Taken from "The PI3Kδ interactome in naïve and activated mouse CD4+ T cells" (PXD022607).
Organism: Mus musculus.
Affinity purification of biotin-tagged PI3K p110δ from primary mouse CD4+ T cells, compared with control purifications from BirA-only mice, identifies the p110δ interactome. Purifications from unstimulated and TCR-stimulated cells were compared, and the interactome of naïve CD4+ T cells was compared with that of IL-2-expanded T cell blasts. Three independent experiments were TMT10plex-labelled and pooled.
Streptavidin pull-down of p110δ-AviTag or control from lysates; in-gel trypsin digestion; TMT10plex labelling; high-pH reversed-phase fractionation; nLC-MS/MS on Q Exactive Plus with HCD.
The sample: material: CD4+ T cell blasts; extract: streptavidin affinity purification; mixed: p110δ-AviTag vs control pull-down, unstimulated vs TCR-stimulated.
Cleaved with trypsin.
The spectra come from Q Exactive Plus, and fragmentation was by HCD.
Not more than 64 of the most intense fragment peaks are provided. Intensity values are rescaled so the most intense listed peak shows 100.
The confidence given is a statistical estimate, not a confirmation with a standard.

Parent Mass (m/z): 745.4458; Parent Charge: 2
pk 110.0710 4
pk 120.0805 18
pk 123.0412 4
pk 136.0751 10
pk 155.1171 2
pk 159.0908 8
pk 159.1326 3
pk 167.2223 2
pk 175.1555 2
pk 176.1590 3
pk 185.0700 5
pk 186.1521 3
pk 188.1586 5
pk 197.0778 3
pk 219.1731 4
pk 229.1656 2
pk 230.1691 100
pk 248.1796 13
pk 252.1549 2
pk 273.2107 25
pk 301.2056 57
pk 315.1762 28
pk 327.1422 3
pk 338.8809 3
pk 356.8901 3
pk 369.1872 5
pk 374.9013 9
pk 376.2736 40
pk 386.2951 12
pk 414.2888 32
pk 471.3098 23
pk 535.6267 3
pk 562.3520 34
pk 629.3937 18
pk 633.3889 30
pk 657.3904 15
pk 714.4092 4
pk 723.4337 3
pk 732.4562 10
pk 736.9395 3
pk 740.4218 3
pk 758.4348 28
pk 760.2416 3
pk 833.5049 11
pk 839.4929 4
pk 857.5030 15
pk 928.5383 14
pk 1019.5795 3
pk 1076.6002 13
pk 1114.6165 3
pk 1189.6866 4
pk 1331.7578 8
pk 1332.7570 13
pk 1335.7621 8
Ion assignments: 376.2736 -> y1 +K[+229.1629], 562.3520 -> y2 +W, 633.3889 -> y3 +A, 732.4562 -> y4 +V, 833.5049 -> y5 +T, 1019.5795 -> y6 +W, 1076.6002 -> y7 +G, 1189.6866 -> y8 +L, 301.2056 -> b1 +[+229.1629]-A, 414.2888 -> b2 +L, 471.3098 -> b3 +G, 657.3904 -> b4 +W, 758.4348 -> b5 +T, 857.5030 -> b6 +V, 928.5383 -> b7 +A, 1114.6165 -> b8 +W, 740.4218 -> b5-H2O, 839.4929 -> b6-H2O, 273.2107 -> a1, 386.2951 -> a2, 629.3937 -> a4, 736.9395 -> prec-NH3 2+, 159.0908 -> Imm-W, 230.1691 -> cleaved tag
Ranking:
* [+229.1629]-ALGWTVAWK[+229.1629] (prob. 0.99)
PTMs: a TMT 6/10/11-plex tag on the N-terminus and a TMT 6/10/11-plex tag on K9 | Precursor error: -5.9 ppm | Matched intensity: 74% | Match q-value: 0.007 | From protein: Streptavidin (P22629) | Protein positions: 96-104 | Neutral mass: 1488.877 Da | Cleavage: one end was not made by the enzyme | Order not shown by the fragments: none